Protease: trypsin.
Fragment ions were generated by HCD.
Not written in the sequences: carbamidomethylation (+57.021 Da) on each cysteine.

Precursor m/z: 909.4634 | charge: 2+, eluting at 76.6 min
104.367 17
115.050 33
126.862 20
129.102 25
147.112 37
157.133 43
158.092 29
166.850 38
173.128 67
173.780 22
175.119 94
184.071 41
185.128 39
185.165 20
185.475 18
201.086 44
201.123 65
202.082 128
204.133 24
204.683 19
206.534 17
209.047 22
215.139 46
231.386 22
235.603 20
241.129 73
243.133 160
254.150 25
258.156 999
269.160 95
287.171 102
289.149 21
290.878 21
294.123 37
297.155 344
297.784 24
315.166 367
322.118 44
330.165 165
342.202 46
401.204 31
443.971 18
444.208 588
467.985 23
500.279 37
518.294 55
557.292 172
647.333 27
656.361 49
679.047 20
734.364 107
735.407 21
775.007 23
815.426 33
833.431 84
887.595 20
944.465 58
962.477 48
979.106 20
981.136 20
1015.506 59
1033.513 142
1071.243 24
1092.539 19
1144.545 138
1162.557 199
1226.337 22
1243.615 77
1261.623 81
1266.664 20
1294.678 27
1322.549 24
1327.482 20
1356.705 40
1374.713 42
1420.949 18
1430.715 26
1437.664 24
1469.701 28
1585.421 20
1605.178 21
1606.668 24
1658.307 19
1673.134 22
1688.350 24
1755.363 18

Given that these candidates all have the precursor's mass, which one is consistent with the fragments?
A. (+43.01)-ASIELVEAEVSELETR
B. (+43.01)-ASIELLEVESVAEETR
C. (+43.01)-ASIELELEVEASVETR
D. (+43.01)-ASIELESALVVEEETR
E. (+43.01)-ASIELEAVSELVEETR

It is A, (+43.01)-ASIELVEAEVSELETR.

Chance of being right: 0.99
Peak identities: 175.12 -> y1, 518.29 -> y4, 647.33 -> y5, 734.36 -> y6, 833.43 -> y7, 962.48 -> y8, 1033.51 -> y9, 1162.56 -> y10, 1261.62 -> y11, 1374.71 -> y12, 115.05 -> b1, 202.08 -> b2, 315.17 -> b3, 444.21 -> b4, 557.29 -> b5, 656.36 -> b6, 158.09 -> y1-NH3, 258.16 -> y2-H2O, 500.28 -> y4-H2O, 815.43 -> y7-H2O, 944.47 -> y8-H2O, 1015.51 -> y9-H2O, 1144.55 -> y10-H2O, 1243.62 -> y11-H2O, 1356.71 -> y12-H2O, 184.07 -> b2-H2O, 297.16 -> b3-H2O, 287.17 -> a3, 173.13 -> int(SI-CO), 201.09 -> int(EA), 201.12 -> int(SI), 215.14 -> int(IE-CO), 243.13 -> int(IE), 330.17 -> int(SIE), 342.20 -> int(ELV)